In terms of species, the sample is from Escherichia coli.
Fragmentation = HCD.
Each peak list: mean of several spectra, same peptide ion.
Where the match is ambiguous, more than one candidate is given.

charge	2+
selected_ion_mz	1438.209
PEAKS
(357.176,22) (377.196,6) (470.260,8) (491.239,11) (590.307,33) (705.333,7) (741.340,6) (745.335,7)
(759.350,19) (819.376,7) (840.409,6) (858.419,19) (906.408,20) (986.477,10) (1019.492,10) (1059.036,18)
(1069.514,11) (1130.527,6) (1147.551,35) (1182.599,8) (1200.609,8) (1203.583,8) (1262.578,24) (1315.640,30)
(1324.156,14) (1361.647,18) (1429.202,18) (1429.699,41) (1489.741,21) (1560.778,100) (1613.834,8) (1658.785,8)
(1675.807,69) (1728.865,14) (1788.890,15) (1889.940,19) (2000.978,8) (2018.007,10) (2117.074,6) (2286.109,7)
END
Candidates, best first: {"IDQLSSDVQTLN[Deamidated]AKVDQLSNDVNAMR": 0.99}
Modifications: deamidation on N12
Backbone bonds with an ion: 20 of 25
Protein match: Major outer membrane lipoprotein Lpp (lpp, P69776)
Position in protein: 27-52
Taxon: Escherichia coli
Fragment ions: 1560.778 -> y14 | 1675.807 -> y15 | 1429.699 -> parent-17^2 | 1147.551 -> y10 | 590.307 -> y5 | 1315.640 -> b12 | 1262.578 -> y11 | 357.176 -> b3 | 1489.741 -> y13 | 906.408 -> y8 | 759.350 -> b7 | 858.419 -> b8 | 1889.940 -> y17 | 1059.036 -> y19^2 | 1361.647 -> y12 | 1429.202 -> parent-18^2 | 1788.890 -> y16 | 1324.156 -> y24^2 | 1728.865 -> b16 | 491.239 -> y4 | 1069.514 -> b10-18 | 986.477 -> b9 | 2018.007 -> y18 | 1019.492 -> y9 | 1203.583 -> y22^2 | 1658.785 -> y15-17 | 1182.599 -> b11-18 | 1200.609 -> b11 | 470.260 -> b4 | 1613.834 -> b15 | 2000.978 -> y18-17 | 819.376 -> y7 | 2286.109 -> b21 | 705.333 -> y6 | 377.196 -> y3 | 840.409 -> b8-18 | 2117.074 -> y19 | 1130.527 -> y10-17 | 741.340 -> b7-18